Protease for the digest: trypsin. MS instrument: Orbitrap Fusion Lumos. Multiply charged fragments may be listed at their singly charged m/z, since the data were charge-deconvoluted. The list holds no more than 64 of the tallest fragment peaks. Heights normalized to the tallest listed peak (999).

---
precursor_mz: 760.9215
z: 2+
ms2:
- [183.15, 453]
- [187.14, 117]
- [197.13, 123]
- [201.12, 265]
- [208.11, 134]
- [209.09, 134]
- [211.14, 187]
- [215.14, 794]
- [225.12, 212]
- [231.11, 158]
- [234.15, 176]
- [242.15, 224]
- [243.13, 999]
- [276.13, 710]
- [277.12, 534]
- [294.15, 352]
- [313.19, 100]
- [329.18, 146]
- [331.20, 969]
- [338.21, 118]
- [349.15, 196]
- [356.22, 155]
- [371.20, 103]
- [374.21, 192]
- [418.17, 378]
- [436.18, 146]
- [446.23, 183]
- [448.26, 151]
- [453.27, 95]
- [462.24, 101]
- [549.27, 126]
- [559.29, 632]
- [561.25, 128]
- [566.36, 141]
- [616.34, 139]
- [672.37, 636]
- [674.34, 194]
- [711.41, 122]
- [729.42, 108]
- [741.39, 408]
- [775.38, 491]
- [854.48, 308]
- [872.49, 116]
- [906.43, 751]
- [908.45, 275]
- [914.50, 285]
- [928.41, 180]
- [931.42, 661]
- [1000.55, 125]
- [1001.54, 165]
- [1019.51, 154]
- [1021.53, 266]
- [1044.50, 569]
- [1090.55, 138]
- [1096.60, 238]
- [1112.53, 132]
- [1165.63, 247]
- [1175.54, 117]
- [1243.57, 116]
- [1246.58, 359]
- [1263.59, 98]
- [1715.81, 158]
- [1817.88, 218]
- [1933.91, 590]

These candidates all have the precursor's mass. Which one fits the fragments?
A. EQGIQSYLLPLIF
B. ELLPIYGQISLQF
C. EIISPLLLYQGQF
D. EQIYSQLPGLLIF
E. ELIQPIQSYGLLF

ELLPIYGQISLQF, listed as B. Matches among the b and y ions: 0 for A, 8 for B, 4 for C, 1 for D and 3 for E.

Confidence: almost certain, 99%
Annotation: a2 at 215.14; b2-H2O at 225.12; b2 at 243.13; y2-H2O at 276.13; y2-NH3 at 277.12; y2 at 294.15; QIS internal at 329.18; b3-H2O at 338.21; YGQ internal at 349.15; b3 at 356.22; PIY internal at 374.21; b4 at 453.27; IYGQ internal at 462.24; PIYGQ internal at 559.29; b5 at 566.36; PIYGQI internal at 672.37; b6-H2O at 711.41; b6 at 729.42; b8 at 914.50; b10-H2O at 1096.60; y10 at 1165.63